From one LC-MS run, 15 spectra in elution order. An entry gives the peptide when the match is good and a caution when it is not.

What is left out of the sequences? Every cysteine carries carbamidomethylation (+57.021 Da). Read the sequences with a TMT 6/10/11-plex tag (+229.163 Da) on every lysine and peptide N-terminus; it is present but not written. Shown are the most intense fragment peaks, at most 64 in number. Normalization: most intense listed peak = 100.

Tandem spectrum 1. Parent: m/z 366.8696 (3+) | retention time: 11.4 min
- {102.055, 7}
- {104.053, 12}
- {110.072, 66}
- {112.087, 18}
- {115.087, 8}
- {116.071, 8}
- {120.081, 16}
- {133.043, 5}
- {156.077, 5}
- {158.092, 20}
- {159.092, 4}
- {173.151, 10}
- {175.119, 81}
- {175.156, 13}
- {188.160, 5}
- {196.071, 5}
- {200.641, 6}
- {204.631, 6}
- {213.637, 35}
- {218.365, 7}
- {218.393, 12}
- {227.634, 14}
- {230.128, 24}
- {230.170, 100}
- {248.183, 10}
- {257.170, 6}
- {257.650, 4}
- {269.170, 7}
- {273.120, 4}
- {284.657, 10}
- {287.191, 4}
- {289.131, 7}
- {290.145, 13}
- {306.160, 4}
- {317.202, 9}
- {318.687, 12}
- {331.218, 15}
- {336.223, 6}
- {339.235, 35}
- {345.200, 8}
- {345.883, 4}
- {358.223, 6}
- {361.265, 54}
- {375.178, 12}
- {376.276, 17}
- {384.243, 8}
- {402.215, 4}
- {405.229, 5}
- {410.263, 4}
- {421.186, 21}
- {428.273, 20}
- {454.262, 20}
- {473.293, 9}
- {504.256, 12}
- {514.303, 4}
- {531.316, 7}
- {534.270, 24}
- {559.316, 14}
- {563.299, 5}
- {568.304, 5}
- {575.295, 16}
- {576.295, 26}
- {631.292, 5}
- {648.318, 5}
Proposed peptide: TPHEVMR - 90%
PTMs: only the fixed ones; Error: +1.4 ppm; Bond coverage: 6 of 6; Taxon: Rattus norvegicus
Fragment annotation: 102.055 -> immonium E | 104.053 -> immonium M | 110.072 -> immonium H | 112.087 -> immonium R-NH3 | 158.092 -> y1-NH3 | 175.119 -> y1 | 230.170 -> cleaved tag | 289.131 -> y2-NH3 | 306.160 -> y2 | 331.218 -> b1 | 405.229 -> y3 | 410.263 -> b2-H2O | 428.273 -> b2 | 534.270 -> y4

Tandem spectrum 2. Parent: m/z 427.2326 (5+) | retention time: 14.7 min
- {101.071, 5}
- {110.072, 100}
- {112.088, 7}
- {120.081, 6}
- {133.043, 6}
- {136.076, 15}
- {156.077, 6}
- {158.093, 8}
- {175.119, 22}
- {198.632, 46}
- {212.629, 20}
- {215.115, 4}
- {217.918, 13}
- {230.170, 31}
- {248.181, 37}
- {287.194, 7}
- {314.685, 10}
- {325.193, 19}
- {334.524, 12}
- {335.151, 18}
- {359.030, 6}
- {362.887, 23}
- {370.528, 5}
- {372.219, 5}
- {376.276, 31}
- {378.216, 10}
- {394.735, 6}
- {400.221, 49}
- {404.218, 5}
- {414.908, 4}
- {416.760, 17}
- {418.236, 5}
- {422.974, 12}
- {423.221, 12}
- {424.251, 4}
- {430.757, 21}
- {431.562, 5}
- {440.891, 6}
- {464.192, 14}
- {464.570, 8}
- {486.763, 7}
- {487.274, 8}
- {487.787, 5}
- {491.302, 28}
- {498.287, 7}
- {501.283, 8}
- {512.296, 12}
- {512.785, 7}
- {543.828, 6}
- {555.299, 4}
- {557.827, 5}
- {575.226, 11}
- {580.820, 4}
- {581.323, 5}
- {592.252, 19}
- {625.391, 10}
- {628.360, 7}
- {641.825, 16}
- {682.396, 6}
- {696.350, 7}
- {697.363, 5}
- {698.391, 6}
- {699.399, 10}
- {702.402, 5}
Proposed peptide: unassigned

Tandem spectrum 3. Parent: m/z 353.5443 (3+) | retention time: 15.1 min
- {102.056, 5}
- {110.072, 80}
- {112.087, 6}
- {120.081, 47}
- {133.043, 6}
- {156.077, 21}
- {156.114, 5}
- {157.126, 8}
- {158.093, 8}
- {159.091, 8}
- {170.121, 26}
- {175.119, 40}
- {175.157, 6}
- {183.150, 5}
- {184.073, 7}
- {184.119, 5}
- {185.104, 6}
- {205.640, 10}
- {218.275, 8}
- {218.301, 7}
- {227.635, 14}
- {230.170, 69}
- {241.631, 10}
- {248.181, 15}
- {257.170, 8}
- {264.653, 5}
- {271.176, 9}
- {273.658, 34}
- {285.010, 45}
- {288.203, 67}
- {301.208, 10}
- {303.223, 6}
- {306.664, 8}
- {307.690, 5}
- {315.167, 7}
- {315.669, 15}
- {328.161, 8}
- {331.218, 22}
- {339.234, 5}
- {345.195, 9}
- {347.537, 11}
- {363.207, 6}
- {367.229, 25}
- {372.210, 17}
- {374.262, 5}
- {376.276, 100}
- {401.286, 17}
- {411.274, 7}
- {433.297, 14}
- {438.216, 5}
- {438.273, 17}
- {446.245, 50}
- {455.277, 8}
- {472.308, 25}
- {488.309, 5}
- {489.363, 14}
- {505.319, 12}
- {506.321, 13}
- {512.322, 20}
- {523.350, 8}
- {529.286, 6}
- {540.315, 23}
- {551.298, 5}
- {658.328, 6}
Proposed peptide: unassigned

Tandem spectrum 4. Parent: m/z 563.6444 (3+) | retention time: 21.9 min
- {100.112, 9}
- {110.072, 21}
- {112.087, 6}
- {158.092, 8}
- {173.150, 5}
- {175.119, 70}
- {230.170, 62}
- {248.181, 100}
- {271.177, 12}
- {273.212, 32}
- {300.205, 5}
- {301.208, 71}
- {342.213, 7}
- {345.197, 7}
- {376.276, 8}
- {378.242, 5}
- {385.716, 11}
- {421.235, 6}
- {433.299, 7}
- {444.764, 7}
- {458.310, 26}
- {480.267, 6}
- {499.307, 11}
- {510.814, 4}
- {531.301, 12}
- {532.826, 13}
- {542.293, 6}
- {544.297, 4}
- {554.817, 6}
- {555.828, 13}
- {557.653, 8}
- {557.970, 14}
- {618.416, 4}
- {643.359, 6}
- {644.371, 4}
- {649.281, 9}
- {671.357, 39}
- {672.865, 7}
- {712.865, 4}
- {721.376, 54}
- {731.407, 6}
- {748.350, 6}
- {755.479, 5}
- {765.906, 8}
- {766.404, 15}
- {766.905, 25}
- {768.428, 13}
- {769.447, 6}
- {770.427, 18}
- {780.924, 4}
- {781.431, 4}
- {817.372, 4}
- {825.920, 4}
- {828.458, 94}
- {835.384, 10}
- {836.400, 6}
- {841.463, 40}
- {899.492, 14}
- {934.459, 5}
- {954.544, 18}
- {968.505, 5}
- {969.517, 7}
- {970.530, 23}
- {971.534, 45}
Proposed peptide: unidentified

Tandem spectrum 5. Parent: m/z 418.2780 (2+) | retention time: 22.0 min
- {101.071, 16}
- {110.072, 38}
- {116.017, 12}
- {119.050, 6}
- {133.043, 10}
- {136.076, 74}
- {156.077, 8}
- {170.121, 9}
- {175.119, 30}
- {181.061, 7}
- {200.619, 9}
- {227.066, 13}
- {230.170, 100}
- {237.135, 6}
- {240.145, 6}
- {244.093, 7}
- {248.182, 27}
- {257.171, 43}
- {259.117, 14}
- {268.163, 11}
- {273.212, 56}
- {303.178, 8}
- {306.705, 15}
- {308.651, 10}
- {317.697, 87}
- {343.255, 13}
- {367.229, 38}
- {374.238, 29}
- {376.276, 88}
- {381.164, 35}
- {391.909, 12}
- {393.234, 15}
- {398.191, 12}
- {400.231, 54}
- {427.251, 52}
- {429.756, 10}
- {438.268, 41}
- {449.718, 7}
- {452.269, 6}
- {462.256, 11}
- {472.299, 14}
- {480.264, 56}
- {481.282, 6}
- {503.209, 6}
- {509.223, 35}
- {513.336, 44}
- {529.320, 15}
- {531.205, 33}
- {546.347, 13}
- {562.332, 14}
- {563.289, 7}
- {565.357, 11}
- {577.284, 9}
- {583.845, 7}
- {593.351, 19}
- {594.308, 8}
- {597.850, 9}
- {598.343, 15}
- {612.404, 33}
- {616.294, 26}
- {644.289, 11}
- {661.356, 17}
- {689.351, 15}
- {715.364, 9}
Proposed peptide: none found

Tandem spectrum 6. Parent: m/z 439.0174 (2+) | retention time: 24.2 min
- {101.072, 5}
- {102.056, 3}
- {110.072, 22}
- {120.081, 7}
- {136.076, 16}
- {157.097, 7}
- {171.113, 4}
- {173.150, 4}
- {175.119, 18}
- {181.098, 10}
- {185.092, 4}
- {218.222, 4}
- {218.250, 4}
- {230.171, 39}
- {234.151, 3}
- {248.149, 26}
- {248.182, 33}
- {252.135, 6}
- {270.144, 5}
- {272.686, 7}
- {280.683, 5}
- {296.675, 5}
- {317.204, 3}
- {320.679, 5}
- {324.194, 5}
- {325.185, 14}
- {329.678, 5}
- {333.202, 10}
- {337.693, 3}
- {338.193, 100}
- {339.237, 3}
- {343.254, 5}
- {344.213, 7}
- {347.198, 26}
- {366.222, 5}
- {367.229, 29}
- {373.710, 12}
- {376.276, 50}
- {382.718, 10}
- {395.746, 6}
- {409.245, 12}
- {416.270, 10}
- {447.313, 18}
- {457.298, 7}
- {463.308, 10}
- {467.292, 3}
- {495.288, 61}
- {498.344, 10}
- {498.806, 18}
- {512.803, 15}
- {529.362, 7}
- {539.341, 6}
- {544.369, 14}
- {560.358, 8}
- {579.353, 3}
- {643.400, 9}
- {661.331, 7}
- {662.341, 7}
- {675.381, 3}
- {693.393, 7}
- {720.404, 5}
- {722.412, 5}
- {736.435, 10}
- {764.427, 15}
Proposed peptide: no confident match

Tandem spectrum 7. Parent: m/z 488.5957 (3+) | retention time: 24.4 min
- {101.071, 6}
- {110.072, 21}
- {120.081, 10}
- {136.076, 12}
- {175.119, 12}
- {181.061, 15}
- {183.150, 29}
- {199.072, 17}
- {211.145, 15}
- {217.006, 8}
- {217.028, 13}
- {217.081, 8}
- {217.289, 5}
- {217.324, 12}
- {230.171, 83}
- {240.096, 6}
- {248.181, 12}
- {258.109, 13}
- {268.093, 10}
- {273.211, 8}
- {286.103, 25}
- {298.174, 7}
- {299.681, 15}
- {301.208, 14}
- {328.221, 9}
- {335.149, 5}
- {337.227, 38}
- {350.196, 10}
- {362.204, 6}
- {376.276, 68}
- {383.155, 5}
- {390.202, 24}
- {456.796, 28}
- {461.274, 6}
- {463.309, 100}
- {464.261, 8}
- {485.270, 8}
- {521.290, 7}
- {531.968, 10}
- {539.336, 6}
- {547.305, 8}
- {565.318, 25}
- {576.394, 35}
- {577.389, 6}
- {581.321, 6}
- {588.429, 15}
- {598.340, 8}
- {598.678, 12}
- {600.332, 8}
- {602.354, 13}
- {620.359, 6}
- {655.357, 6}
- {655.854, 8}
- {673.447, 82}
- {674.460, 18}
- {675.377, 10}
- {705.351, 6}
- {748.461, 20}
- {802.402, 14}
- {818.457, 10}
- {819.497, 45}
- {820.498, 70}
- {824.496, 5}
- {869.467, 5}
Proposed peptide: AYTPPSDLQSR - 65%
Fragment annotation: 101.071 -> immonium Q | 136.076 -> immonium Y | 175.119 -> y1 | 230.171 -> cleaved tag | 273.211 -> a1 | 301.208 -> b1 | 547.305 -> b3-H2O | 565.318 -> b3 | 705.351 -> y6 | 802.402 -> y7

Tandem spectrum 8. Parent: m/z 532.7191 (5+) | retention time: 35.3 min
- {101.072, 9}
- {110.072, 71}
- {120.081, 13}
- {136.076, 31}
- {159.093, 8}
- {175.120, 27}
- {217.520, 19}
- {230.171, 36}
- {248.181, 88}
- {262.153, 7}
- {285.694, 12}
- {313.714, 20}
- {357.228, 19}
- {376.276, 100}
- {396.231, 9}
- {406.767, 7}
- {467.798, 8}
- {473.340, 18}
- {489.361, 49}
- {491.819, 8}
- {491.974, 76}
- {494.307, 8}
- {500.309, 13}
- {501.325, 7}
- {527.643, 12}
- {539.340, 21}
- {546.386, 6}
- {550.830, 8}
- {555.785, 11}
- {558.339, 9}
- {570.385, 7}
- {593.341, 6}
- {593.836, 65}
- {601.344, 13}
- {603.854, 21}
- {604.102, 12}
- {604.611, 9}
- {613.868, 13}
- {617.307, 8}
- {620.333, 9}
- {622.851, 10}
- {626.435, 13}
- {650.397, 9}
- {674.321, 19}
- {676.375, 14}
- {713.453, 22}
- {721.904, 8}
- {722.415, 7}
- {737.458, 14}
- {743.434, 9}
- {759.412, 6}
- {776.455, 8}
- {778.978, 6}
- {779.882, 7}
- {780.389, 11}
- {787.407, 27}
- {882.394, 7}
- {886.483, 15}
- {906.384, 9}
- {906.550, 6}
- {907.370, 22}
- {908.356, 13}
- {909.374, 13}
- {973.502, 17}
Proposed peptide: no confident match

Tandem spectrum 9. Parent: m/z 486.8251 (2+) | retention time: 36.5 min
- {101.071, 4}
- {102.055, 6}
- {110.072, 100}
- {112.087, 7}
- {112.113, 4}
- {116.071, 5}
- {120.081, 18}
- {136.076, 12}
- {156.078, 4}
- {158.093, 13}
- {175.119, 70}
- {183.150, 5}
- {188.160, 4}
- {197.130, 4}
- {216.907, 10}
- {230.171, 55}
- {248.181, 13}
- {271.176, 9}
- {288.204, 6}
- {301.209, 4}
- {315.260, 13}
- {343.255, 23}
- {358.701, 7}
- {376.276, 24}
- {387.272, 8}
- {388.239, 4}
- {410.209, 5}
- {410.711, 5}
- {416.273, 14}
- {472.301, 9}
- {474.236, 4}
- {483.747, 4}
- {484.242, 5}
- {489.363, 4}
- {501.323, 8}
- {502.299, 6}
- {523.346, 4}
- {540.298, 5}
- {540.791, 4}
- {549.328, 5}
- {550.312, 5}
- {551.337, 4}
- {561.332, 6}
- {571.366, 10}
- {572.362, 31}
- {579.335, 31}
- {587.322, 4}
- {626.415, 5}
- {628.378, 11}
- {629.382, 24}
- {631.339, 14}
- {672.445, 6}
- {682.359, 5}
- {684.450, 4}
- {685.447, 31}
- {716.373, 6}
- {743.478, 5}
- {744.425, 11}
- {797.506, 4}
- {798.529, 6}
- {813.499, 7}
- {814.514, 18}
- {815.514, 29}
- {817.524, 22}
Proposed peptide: ASLALIR - 70%
Fragment annotation: 112.087 -> immonium R-NH3 | 158.093 -> y1-NH3 | 175.119 -> y1 | 230.171 -> cleaved tag | 271.176 -> y2-NH3 | 288.204 -> y2 | 301.209 -> b1 | 388.239 -> b2 | 501.323 -> b3 | 572.362 -> b4 | 672.445 -> y6 | 685.447 -> b5 | 798.529 -> b6

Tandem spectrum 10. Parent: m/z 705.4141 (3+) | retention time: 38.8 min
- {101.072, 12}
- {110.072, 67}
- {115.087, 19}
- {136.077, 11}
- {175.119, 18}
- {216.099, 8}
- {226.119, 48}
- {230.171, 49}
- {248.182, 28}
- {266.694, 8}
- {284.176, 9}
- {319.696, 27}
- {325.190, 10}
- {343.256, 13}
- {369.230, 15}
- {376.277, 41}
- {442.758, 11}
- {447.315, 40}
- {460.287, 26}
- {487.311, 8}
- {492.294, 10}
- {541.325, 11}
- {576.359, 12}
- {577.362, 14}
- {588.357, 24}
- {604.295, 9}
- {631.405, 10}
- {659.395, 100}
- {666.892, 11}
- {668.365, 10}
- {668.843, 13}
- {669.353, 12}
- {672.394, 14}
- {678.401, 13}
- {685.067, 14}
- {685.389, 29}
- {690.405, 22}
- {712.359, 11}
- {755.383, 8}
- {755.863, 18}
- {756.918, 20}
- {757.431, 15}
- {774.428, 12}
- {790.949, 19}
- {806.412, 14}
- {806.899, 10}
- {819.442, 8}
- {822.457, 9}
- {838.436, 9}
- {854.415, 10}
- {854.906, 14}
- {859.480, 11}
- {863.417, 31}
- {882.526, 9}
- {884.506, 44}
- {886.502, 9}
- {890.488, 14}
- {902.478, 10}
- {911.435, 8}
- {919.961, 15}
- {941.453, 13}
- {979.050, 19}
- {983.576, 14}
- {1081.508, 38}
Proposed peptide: LQGSGPLVLTEEEKR - 50%
Fragment annotation: 101.072 -> immonium Q | 175.119 -> y1 | 230.171 -> cleaved tag | 266.694 -> y2(2+) | 343.256 -> b1 | 672.394 -> b5 | 822.457 -> y13(2+) | 882.526 -> b7 | 886.502 -> y14(2+) | 902.478 -> y5-NH3

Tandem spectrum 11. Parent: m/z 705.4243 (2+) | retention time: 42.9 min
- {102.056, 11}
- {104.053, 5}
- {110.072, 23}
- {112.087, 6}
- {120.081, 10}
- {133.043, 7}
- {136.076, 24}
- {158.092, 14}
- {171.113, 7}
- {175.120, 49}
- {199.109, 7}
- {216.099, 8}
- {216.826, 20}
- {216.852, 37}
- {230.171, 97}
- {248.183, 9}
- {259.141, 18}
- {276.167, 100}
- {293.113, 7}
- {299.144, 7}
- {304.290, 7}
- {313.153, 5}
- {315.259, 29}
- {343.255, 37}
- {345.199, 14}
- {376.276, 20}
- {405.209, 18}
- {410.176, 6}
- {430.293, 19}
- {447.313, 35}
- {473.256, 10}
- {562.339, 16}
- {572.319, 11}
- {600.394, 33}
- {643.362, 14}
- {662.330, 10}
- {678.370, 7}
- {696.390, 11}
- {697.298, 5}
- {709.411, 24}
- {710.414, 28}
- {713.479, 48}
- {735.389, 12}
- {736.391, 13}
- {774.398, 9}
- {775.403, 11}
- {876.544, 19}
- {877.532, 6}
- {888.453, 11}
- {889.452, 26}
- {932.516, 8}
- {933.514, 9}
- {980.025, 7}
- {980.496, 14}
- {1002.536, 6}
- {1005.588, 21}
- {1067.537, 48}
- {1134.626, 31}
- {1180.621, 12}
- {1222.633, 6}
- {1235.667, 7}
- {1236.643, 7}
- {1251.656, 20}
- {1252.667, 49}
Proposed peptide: unidentified
Some peaks fit a peptide that may have been co-isolated: ISGLIYEETR [z=2] - 175.120 -> y1 | 276.167 -> y2 | 405.209 -> y3 | 600.394 -> b4 | 713.479 -> b5 | 876.544 -> b6 | 1005.588 -> b7 | 1067.537 -> y9 | 1134.626 -> b8 | 1235.667 -> b9

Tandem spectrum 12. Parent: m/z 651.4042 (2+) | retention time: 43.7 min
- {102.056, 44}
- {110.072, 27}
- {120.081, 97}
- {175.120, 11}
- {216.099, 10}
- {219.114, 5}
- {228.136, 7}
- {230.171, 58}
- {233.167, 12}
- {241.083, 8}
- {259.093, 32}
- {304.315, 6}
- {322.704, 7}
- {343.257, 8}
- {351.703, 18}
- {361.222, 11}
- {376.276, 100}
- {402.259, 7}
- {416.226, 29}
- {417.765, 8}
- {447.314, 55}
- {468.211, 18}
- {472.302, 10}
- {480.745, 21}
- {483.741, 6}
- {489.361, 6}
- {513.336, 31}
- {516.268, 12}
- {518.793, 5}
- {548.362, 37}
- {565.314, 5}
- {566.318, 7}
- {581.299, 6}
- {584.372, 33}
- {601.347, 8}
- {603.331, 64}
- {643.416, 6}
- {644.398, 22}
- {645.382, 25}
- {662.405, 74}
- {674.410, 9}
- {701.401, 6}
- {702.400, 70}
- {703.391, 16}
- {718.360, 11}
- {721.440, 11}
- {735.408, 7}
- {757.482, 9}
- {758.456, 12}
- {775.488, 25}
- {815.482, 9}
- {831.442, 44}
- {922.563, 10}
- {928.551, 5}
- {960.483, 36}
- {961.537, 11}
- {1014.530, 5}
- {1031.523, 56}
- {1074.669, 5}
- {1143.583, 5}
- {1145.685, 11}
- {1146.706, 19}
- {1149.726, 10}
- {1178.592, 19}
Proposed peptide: unassigned

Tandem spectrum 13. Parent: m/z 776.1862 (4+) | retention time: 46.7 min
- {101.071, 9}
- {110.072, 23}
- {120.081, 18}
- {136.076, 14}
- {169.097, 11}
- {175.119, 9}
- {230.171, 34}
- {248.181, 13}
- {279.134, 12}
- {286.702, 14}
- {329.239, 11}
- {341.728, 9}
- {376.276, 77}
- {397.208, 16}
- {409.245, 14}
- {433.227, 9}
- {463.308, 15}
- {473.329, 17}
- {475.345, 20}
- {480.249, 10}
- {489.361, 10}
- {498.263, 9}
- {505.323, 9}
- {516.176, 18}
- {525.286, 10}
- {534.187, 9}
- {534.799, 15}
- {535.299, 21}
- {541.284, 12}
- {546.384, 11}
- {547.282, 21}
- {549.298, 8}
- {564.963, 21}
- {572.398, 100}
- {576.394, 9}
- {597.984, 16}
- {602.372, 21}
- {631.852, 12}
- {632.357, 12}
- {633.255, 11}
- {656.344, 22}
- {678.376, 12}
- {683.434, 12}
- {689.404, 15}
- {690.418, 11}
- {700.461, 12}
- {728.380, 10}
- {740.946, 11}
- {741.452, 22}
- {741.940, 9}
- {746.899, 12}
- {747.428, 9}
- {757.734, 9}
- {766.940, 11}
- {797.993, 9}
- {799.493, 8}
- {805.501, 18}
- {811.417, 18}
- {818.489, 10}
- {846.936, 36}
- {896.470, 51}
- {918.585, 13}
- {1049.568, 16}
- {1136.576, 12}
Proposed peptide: no peptide assigned

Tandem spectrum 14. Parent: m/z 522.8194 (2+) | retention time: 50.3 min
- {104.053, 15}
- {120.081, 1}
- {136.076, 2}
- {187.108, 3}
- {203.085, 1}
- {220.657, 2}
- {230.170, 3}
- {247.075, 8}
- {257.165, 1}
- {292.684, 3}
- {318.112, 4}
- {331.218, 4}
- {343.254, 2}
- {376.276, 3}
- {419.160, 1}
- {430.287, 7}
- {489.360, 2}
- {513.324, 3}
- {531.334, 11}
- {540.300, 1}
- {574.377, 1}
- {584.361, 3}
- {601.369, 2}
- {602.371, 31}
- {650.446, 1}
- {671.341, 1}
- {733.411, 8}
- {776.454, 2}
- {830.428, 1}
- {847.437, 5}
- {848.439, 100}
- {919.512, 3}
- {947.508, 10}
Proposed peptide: no peptide assigned

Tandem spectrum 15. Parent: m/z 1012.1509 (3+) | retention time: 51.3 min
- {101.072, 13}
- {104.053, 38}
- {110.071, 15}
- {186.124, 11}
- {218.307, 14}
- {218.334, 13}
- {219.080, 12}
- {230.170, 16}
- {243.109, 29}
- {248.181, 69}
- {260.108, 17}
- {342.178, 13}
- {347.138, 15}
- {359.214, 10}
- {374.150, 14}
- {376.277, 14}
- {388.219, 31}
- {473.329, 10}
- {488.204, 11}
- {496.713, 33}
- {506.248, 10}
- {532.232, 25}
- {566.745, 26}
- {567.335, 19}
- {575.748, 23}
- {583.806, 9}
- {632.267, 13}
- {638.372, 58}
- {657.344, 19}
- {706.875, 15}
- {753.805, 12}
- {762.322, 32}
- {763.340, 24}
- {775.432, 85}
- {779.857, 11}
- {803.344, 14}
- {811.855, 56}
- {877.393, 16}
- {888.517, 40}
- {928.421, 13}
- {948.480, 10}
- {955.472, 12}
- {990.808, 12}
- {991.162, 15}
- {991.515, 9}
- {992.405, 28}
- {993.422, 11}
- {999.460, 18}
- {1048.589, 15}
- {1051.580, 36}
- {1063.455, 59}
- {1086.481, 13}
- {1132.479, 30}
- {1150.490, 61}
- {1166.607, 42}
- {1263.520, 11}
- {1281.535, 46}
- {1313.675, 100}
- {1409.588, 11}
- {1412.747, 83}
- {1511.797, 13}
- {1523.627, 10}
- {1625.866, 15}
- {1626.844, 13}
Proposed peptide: no peptide assigned

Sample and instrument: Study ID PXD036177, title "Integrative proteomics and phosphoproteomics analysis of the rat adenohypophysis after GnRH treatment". The sample was obtained from Rattus norvegicus. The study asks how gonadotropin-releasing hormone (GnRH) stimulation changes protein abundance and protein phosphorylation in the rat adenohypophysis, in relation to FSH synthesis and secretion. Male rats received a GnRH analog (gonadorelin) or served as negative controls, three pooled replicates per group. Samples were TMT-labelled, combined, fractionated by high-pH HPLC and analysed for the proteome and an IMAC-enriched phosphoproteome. Conditions of this sample: material: adenohypophysis; multiplexed conditions: negative control and GnRH (gonadorelin) treated. Proteins were cut into peptides with trypsin. MS instrument: Q Exactive HF | fragmentation: HCD.